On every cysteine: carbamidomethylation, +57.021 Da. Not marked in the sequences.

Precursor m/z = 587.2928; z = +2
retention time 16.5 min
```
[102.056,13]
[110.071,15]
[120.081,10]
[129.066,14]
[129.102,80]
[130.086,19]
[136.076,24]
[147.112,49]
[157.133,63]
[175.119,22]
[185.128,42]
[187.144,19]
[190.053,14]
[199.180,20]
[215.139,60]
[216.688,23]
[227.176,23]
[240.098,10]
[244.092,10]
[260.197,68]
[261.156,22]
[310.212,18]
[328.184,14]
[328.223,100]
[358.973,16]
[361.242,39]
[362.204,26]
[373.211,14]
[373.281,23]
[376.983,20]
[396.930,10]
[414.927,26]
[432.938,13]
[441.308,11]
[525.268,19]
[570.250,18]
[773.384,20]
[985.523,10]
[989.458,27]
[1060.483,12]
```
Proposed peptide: IASETFYTNK
Certainty: very high
Molecular formula: C53H80N12O18; Intensity explained: 39%; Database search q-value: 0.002; Order taken from the database: I1-A2, S3-E4, T5-F6
Annotated peaks:
102.06 → imm. E
120.08 → imm. F
129.10 → y1-H2O
130.09 → y1-NH3
136.08 → imm. Y
147.11 → y1
157.13 → a2
185.13 → b2
261.16 → y2
362.20 → y3
525.27 → y4
773.38 → y6
989.46 → y8

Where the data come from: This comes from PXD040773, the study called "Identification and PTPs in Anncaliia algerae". Organism of origin: Anncaliia algerae. The study sought new polar tube proteins of the microsporidian Anncaliia algerae. Polar tubes were purified from germinated spores, and their proteins were extracted in three ways (total extract, SDS extract, and sequential SDS then DTT extract) and identified by LC-MS/MS. Sample conditions: material: purified polar tubes from germinated spores; extract: 2.5% SDS extract. The peptides come from proteins digested with trypsin. Acquisition: HCD on Q Exactive HF.